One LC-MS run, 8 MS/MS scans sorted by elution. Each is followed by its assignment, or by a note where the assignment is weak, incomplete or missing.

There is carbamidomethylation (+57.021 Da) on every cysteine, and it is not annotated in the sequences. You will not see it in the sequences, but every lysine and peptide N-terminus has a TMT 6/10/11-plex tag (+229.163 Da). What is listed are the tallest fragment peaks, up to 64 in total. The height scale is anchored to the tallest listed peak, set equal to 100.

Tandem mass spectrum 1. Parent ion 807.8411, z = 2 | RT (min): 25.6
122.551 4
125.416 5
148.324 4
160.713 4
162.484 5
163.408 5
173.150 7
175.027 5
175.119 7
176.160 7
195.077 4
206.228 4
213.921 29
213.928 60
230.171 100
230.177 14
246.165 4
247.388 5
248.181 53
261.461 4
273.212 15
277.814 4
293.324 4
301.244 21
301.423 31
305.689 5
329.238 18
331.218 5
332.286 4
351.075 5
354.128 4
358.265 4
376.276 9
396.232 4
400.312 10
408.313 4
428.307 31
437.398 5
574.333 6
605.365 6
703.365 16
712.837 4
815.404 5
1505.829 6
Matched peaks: no assignments
Potential peptides: no peptide assigned
Neutral mass: 1613.668 Da

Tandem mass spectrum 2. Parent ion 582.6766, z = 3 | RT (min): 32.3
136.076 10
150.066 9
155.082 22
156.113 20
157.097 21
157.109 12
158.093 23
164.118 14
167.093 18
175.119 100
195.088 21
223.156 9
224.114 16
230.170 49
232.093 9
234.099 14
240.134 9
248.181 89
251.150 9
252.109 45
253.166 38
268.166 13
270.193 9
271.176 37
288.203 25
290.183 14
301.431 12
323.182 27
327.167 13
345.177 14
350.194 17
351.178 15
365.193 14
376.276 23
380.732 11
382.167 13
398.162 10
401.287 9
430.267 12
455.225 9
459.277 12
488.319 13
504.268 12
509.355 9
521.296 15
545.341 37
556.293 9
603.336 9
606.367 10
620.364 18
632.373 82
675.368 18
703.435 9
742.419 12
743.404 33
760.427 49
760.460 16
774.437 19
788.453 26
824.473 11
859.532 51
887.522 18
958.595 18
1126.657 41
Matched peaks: 175.119 (y1), 288.203 (y2), 675.368 (y6), 788.453 (y7), 774.437 (b4), 887.522 (b5), 158.093 (y1-NH3), 271.176 (y2-NH3), 859.532 (a5)
Potential peptides:
1) IQRM(ox)LAITANTLR (0.25)
Neutral mass: 1745.008 Da

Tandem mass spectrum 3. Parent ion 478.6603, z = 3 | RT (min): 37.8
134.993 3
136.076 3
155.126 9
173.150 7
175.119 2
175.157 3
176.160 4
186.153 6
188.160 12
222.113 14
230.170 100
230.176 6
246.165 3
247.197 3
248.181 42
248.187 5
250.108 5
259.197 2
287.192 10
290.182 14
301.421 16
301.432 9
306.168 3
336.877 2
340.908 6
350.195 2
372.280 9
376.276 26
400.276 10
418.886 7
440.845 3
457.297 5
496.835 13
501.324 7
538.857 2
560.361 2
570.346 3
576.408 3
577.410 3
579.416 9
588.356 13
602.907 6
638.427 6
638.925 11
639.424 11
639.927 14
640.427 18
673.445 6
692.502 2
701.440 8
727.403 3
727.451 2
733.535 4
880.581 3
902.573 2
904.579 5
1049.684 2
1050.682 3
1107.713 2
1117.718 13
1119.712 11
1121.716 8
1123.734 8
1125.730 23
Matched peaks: 376.276 (y1), 733.535 (y2), 287.192 (b1), 400.276 (b2), 501.324 (b3), 588.356 (b4), 701.440 (b5), 570.346 (b4-H2O), 259.197 (a1), 372.280 (a2), 560.361 (a4), 673.445 (a5), 230.170 (whole tag)
Potential peptides:
1) GLTSIKK (0.90)
Modified residues: only the fixed ones; Backbone bonds with an ion: 6 of 6; Neutral mass: 1432.959 Da

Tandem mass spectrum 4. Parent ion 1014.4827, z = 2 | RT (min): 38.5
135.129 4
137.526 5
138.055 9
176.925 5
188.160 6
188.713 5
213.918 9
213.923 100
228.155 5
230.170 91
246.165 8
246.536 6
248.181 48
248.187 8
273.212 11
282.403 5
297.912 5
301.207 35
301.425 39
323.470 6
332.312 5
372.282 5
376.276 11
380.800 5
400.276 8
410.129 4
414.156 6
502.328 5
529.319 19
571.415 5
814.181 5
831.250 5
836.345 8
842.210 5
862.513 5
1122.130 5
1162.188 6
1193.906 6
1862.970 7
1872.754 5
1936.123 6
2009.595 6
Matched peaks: no assignments
Potential peptides: unknown
Neutral mass: 2026.951 Da

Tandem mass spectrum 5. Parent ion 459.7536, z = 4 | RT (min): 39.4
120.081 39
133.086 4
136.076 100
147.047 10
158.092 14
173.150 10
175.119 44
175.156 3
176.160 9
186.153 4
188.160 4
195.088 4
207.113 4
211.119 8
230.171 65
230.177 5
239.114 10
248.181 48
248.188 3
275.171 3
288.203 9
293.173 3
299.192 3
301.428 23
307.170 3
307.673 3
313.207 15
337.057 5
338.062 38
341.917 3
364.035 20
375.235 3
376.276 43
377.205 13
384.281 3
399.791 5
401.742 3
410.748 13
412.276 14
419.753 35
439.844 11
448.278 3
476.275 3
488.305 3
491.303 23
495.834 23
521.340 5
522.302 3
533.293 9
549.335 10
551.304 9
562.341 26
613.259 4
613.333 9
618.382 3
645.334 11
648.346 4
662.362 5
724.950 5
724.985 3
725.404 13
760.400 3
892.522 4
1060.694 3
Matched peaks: 376.276 (y1), 491.303 (y2), 562.341 (y3), 725.404 (y4), 377.205 (b1), 476.275 (b2), 613.333 (b3), 307.170 (b3²⁺), 760.400 (b4), 412.276 (b2-CH4SO), 549.335 (b3-CH4SO), 448.278 (a2), 120.081 (immonium F), 136.076 (immonium Y), 230.171 (whole tag)
Potential peptides:
1) M(ox)VHFLTHYADK (0.95)
Modified residues: oxidation on M1; Backbone bonds with an ion: 8 of 10; Neutral mass: 1834.985 Da

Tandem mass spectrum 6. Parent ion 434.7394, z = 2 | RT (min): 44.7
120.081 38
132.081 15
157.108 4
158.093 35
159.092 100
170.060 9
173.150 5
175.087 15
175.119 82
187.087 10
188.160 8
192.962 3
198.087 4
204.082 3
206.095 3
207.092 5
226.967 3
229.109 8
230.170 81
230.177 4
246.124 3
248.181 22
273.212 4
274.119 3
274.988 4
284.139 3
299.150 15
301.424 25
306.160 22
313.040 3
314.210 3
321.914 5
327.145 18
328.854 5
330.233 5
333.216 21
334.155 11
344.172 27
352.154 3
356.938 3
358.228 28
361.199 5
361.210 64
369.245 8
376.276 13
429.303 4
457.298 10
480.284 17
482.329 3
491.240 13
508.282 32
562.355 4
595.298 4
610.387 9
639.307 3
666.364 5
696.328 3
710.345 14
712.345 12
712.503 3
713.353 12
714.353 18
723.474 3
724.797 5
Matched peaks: no assignments
Potential peptides: unknown
Neutral mass: 867.464 Da

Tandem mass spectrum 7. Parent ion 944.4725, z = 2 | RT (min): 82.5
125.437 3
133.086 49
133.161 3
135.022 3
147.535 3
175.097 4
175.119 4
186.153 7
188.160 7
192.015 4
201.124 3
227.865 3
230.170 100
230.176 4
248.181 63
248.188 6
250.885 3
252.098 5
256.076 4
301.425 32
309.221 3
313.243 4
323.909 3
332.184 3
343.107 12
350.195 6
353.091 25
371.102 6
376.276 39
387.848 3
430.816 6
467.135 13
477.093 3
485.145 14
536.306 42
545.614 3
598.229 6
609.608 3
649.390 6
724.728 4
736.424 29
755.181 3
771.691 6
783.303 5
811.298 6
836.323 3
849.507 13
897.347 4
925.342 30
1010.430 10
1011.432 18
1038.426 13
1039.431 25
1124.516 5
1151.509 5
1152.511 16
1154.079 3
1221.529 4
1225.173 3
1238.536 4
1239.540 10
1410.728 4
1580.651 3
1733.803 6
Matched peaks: no assignments
Potential peptides: no peptide assigned
Neutral mass: 1886.930 Da

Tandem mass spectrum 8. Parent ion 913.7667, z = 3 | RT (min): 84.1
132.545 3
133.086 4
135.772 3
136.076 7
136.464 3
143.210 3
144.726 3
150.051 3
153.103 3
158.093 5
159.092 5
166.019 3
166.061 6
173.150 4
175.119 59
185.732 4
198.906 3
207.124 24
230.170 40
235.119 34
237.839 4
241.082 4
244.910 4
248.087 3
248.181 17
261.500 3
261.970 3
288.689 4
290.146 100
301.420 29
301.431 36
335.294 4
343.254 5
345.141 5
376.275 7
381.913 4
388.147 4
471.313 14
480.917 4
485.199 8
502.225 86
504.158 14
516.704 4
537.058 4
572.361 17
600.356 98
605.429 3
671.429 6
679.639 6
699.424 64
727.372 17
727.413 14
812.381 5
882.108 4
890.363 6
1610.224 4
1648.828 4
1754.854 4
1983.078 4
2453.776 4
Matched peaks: no assignments
Potential peptides: unassigned
Neutral mass: 2738.278 Da

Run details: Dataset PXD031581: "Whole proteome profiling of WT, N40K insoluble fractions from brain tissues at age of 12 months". The sample material stems from Mus musculus. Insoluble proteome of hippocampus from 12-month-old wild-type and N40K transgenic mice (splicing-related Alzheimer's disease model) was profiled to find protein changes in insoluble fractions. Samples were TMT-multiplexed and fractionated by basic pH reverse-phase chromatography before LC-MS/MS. The sample: run type: fraction series; material: hippocampus; time: 12 months of age; extract: RIPA-insoluble fraction (8 M urea, 2% SDS); tmt mix: wild type and N40K transgenic; fraction: 36. The protease here was trypsin. Instrument = Q Exactive HF; fragmentation = HCD.